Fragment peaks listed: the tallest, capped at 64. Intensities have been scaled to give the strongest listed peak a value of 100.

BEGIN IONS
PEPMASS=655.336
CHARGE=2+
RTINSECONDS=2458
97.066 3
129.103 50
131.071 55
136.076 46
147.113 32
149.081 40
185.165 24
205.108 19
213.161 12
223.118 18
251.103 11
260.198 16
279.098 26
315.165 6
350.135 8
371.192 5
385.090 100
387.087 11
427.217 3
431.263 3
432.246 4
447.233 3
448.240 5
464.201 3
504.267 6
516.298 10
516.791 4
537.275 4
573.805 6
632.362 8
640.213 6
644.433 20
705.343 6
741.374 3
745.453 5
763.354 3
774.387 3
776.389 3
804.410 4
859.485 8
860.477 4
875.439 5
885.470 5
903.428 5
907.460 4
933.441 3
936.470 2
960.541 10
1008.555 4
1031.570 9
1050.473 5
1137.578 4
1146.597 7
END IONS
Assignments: 129.103 = y1-H2O | 136.076 = Imm-Y | 147.113 = y1 | 251.103 = a2 | 260.198 = y2 | 279.098 = b2 | 350.135 = b3 | 504.267 = y4 | 516.298 = y9^2 | 573.805 = y10^2 | 632.362 = y5 | 745.453 = y6 | 859.485 = y7 | 903.428 = b8-H2O | 960.541 = y8 | 1031.570 = y9 | 1050.473 = b9 | 1146.597 = y10
Best match: YDATNLKDELK
Conf.: 99%
Elemental formula: C57H92N14O21
Share of listed intensity explained: 40%
Bond coverage: 9 of 10
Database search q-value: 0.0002
Protein: DNA mismatch repair protein MSH2, putative (PF3D7_1427500, Q8ILI9)
Protein positions: 99-109
Species: Plasmodium falciparum
Stretches of unproven order: D8-E9

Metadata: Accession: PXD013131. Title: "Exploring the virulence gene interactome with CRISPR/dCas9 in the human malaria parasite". The sample derives from Plasmodium falciparum 3D7. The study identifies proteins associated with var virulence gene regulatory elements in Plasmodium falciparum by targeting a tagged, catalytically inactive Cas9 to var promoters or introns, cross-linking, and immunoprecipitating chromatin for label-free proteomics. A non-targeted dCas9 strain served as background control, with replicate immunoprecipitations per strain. The sample: strain: 3D7. Digestion protease: trypsin. These are HCD spectra acquired on Q Exactive HF-X.